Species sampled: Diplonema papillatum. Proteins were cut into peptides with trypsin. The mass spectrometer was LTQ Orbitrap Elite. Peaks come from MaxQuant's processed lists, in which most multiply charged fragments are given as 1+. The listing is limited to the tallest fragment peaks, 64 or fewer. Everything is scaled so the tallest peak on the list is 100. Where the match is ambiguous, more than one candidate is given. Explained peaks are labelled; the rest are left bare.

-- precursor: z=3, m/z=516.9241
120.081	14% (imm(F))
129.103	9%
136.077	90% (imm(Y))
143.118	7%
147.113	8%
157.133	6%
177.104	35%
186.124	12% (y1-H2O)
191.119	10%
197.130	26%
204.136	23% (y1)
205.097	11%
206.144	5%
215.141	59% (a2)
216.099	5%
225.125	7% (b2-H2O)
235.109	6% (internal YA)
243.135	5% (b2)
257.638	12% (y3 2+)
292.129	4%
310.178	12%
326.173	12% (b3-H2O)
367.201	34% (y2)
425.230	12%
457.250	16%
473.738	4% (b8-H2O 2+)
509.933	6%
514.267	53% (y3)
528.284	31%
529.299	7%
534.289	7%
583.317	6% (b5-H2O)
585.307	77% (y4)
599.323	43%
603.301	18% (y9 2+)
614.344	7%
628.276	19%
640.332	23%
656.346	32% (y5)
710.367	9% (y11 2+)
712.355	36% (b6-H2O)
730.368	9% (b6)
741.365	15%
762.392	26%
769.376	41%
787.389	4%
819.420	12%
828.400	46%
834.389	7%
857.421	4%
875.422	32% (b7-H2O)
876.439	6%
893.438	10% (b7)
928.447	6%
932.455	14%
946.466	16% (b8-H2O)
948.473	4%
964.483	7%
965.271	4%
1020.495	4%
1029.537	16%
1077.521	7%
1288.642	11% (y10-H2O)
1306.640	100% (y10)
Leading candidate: EITKEEYAAFYK[+57.0215] (0.70)